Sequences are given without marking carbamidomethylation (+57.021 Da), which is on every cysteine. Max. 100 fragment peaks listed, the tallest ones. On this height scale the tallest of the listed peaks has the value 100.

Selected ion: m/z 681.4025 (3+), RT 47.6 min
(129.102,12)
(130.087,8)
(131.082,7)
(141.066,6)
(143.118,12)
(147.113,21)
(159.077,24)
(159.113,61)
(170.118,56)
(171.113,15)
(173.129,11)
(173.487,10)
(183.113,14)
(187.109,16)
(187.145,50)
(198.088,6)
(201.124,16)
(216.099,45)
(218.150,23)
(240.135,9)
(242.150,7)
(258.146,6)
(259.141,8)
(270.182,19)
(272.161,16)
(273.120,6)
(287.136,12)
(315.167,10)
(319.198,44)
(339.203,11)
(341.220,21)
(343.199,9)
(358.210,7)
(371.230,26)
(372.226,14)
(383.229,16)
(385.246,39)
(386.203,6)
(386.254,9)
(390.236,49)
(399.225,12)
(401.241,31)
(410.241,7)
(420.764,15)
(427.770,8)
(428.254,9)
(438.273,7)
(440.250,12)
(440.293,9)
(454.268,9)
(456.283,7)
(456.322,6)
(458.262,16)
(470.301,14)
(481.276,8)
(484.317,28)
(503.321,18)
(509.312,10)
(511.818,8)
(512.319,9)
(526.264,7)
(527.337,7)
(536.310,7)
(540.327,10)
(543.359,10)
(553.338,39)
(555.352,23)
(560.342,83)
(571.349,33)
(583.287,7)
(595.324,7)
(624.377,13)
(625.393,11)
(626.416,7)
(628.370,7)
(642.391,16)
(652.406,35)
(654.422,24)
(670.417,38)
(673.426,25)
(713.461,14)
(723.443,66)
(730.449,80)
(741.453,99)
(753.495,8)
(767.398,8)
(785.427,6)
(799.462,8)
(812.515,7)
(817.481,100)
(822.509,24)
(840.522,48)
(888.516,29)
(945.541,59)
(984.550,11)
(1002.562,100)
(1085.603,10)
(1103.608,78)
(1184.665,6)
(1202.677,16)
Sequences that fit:
#1 SVK[hydroxyisobutyryl]GLVAVVTGGASGLGLATAK: 0.90
Modifications: hydroxyisobutyrylation on K3
Monoisotopic mass: 2041.1783 Da
Precursor mass error: +3.6 ppm
Backbone bonds with an ion: 20 of 21
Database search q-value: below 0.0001
Organism: Mus musculus
Neutral mass: 2041.186 Da
Stretches of unproven order: S1-V2
Annotated peaks:
| m/z | ion |
|---|---|
| 129.102 | y1-H2O |
| 130.087 | y1-NH3 |
| 131.082 | TG-CO internal |
| 141.066 | TG-H2O internal |
| 143.118 | GL-CO internal |
| 147.113 | y1 |
| 159.077 | TG internal |
| 159.113 | a2 |
| 171.113 | GL internal |
| 187.109 | b2 |
| 198.088 | TGG-H2O internal |
| 201.124 | b3²⁺ |
| 216.099 | TGG internal |
| 218.150 | y2 |
| 240.135 | VTG-H2O internal |
| 242.150 | GLA internal |
| 258.146 | VTG internal |
| 270.182 | GLV internal |
| 272.161 | y6-NH3²⁺ |
| 273.120 | GGAS internal |
| 287.136 | TGGA internal |
| 315.167 | VTGG internal |
| 319.198 | y3 |
| 341.220 | GLVA internal |
| 343.199 | GLAT internal |
| 371.230 | b7²⁺ |
| 372.226 | y4-H2O |
| 383.229 | b3-H2O |
| 385.246 | K[hydroxyisobutyryl]GL internal |
| 390.236 | y4 |
| 401.241 | b3 |
| 420.764 | b8²⁺ |
| 440.250 | b4-H2O |
| 458.262 | b4 |
| 470.301 | b9²⁺ |
| 484.317 | VK[hydroxyisobutyryl]GL internal |
| 503.321 | y5 |
| 511.818 | b10-H2O²⁺ |
| 512.319 | b10-H2O²⁺ iso1 |
| 540.327 | b11-H2O²⁺ |
| 553.338 | b5-H2O |
| 560.342 | y6 |
| 571.349 | b5 |
| 652.406 | b6-H2O |
| 670.417 | b6 |
| 673.426 | y7 |
| 713.461 | a7 |
| 723.443 | b7-H2O |
| 730.449 | y8 |
| 741.453 | b7 |
| 817.481 | y9 |
| 822.509 | b8-H2O |
| 840.522 | b8 |
| 888.516 | y10 |
| 945.541 | y11 |
| 984.550 | y12-H2O |
| 1002.562 | y12 |
| 1085.603 | y13-H2O |
| 1103.608 | y13 |
| 1184.665 | y14-H2O |
| 1202.677 | y14 |

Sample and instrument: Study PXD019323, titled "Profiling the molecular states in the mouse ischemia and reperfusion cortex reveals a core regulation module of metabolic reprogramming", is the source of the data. The sample analysed here came from Mus musculus. Protease used: trypsin. Acquisition: HCD on Q Exactive Plus.